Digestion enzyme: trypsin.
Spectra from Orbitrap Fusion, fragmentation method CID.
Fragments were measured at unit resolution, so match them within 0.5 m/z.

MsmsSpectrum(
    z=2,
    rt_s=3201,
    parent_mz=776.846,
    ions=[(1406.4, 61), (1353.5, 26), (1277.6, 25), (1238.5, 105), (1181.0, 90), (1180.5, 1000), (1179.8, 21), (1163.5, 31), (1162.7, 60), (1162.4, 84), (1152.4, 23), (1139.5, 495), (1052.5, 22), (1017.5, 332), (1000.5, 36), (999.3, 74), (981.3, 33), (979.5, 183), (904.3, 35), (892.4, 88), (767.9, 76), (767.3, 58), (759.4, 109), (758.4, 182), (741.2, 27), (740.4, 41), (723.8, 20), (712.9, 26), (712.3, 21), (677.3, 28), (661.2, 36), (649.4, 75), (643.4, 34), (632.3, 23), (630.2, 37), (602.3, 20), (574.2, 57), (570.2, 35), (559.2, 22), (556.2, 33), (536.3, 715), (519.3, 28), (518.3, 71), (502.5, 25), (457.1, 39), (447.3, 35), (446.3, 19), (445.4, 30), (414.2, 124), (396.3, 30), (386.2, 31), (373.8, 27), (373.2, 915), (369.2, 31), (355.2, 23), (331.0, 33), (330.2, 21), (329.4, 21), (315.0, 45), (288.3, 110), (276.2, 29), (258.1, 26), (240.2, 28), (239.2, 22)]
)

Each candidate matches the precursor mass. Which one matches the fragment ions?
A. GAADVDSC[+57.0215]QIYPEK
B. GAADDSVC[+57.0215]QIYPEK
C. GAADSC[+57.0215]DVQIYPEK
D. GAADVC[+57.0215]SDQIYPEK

The answer is GAADVC[+57.0215]SDQIYPEK, option D. For the b and y ions, the match counts are 17 for A, 15 for B, 14 for C and 22 for D.

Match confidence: 99%
Matched peaks: y_2 (276.2), y_3 (373.2), y_4 (536.3), y_5 (649.4), y_7 (892.4), y_8 (979.5), y_9 (1139.5), y_10 (1238.5), y_11 (1353.5), y_11++ (677.3), y_12++ (712.9), b_4 (315.0), b_5 (414.2), b_6 (574.2), b_7 (661.2), b_9 (904.3), b_10 (1017.5), b_11 (1180.5), b_12 (1277.6), y_2-H2O (258.1), y_3-H2O (355.2), y_4-H2O (518.3), y_5-NH3 (632.3), b_5-H2O (396.3), b_6-H2O (556.2), b_7-H2O (643.4), b_8-H2O (758.4), b_10-H2O (999.3), b_11-H2O (1162.4), a_5 (386.2), precursor-H2O++ (767.9), b_8-H2O M+1 (759.4)